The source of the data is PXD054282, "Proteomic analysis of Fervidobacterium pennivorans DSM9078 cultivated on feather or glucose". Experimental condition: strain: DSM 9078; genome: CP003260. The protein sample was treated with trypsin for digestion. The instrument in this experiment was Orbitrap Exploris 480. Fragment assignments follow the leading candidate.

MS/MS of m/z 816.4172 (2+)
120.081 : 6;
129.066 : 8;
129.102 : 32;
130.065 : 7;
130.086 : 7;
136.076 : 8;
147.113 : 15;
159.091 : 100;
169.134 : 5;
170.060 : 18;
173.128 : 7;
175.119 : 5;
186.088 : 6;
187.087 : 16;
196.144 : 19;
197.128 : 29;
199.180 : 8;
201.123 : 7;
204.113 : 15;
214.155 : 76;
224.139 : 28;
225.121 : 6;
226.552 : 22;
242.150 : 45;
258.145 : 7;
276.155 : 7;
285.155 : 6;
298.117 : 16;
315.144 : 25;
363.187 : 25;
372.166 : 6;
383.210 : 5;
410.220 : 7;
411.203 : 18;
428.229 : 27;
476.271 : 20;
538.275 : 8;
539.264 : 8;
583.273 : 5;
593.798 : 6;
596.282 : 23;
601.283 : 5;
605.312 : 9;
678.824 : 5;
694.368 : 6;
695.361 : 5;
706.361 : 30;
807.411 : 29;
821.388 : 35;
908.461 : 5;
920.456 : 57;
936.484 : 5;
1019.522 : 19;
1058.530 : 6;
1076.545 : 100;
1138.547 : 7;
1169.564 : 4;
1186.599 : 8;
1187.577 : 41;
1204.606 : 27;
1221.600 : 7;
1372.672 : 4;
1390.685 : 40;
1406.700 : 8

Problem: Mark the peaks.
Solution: y1 at 147.11, y2 at 276.16, y3 at 363.19, y4 at 476.27, y5 at 605.31, y6 at 706.36, y7 at 821.39, y8 at 920.46, y9 at 1019.52, y10 at 1076.55, y11 at 1204.61, y12 at 1390.69, b2 at 242.15, b3 at 428.23, y1-18 at 129.10, y1-17 at 130.09, y2-18 at 258.15, y10-18 at 1058.53, y11-18 at 1186.60, y11-17 at 1187.58, y11-18(2+) at 593.80, y12-18 at 1372.67, b2-18 at 224.14, b2-17 at 225.12, b3-18 at 410.22, b4-18 at 538.28, b4-17 at 539.26, b5-17 at 596.28, b6-18 at 694.37, b8-18 at 908.46, b10-18 at 1138.55, a2 at 214.16, parent-18(2+) at 807.41, internal LS-28 at 173.13, internal QG at 186.09, internal LS at 201.12, internal QGV at 285.16, internal WQ at 315.14, internal WQG at 372.17, imm(W) at 159.09

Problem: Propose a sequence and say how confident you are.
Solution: QLWQGVVDTELSEK (near certain)

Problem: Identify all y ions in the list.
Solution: y1, y2, y3, y4, y5, y6, y7, y8, y9, y10, y11 and y12.

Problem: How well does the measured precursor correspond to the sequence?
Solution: Taking 816.4174 as the calculated m/z, the error equals -0.2 ppm.

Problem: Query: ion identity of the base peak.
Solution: Peak at m/z 1076.545, assigned y10: the last 10 residues (GVVDTELSEK), charge 1+.